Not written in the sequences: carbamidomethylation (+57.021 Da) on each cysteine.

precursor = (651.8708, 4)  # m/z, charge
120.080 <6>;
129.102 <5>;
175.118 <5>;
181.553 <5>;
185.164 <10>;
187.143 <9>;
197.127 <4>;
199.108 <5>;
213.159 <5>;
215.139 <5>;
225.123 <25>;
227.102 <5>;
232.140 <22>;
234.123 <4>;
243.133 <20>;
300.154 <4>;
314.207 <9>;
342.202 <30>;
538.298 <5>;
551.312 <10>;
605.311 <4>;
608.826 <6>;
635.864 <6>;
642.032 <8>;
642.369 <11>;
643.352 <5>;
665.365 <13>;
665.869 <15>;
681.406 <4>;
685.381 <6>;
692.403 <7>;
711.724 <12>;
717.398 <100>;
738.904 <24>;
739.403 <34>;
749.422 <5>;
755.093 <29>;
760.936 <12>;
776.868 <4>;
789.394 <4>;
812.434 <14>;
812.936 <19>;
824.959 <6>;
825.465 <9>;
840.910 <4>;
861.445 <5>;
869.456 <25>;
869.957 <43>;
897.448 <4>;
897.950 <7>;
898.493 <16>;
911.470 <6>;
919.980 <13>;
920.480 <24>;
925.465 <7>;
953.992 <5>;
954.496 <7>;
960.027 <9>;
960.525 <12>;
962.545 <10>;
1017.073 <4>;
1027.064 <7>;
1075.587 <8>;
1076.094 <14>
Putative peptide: (ac)-SLVIPEKFQHILRVLNTNIDGR
Conf.: firm, 99%
Other candidates: none in contention
Mods: acetylation on the N-terminus | Formula: C117H194N34O33 | Calculated mass: 2603.4548 Da | Precursor error: -0.3 ppm | Intensity explained: 50% | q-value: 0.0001 | Protein match: Small ribosomal subunit protein uS13 (RPS18, P62269) | Position in protein: 2-23 | Taxon: Homo sapiens | Residues the ladder does not order: S1-L2, L12-D20
Ion assignments: y1 at 175.118, y2 at 232.140, y11(2+) at 635.864, y12(2+) at 692.403, y13(2+) at 760.936, y14(2+) at 824.959, y15(2+) at 898.493, y16(2+) at 962.545, y16(3+) at 642.032, y17(2+) at 1027.064, y18(2+) at 1075.587, y18(3+) at 717.398, y19(3+) at 755.093, b2 at 243.133, b3 at 342.202, b2-H2O at 225.123, a2 at 215.139, a3 at 314.207, internal LV-CO at 185.164, internal PE-CO at 199.108, internal LV at 213.159, internal PE at 227.102, F immonium at 120.080, y16(3+) iso1 at 642.369, y14(2+) iso1 at 825.465, y18(2+) iso1 at 1076.094

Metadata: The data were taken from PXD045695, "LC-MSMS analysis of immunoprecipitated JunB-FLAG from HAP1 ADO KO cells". The analysed material came from Homo sapiens. Recorded for this sample: strain: HAP1; material: cells; genotype: ADO knockout, transfected with JUNB-FLAG plasmid; health: chronic myelogenous leukemia derived cell line; treatment: non-targeting control siRNA; dose: 25 nM siRNA; medium: IMDM; extract: JUNB-FLAG immunoprecipitation (Flag-Trap), Arg-C digest. How were the spectra acquired? On Orbitrap Eclipse, using HCD.